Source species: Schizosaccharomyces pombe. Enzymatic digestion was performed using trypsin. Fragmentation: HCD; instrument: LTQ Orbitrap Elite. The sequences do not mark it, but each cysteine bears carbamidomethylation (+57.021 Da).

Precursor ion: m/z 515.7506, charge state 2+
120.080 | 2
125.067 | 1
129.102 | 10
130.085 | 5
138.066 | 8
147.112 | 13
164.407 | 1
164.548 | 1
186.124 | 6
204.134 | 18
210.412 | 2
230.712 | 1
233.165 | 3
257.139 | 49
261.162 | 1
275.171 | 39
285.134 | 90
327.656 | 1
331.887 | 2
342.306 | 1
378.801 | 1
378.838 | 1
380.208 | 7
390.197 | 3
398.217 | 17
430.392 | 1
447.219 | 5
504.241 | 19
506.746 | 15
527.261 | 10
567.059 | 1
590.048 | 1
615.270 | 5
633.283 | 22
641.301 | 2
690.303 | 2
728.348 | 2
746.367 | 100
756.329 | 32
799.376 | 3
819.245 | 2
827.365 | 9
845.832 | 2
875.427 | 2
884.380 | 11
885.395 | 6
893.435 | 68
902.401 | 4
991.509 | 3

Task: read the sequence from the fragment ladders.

The neutral mass is 1029.487 Da for the 2+ precursor at m/z 515.7506.

y ladder from the C-terminus, baseline water + proton = 19.018:
y1 147.112: +128.094 = K
y2 204.134: +57.022 = G
y3 275.171: +71.037 = A
y4 390.197: +115.026 = D
y5 447.219: +57.022 = G
y6 504.241: +57.022 = G
y7 633.283: +129.042 = E
y8 746.367: +113.084 = L/I
y9 893.435: +147.068 = F
MH+ exceeds the last y ion by 137.06, corresponding to H

We read the b series from the N-terminus, starting from a proton (1.007):
b2 285.134: +284.127 = a mass that would fit F + H
b3 398.217: +113.083 = L/I
b4 527.261: +129.044 = E
b(n) 641.301: +114.040 = tentatively N, or G + G
b(n) 756.329: +115.028 = D
b(n) 827.365: +71.036 = A
b(n) 884.380: +57.015 = G
(MH+ - H2O) less the final b ion: 128.10 = K

Record: peptide HFIEGGDAGK, matched; mass 1029.488 Da, calculated. Caveat: nothing in these steps tells L from I.

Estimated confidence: very strong, 99%
Fragment ions: 147.112 y(1) | 204.134 y(2) | 275.171 y(3) | 390.197 y(4) | 447.219 y(5) | 504.241 y(6) | 633.283 y(7) | 746.367 y(8) | 893.435 y(9) | 285.134 b(2) | 398.217 b(3) | 527.261 b(4) | 641.301 b(6) | 756.329 b(7) | 827.365 b(8) | 884.380 b(9) | 129.102 y(1)-H2O | 130.085 y(1)-NH3 | 186.124 y(2)-H2O | 615.270 y(7)-H2O | 875.427 y(9)-H2O | 380.208 b(3)-H2O | 257.139 a(2) | 799.376 a(8) | 506.746 prec-H2O(2+) | 120.080 F immonium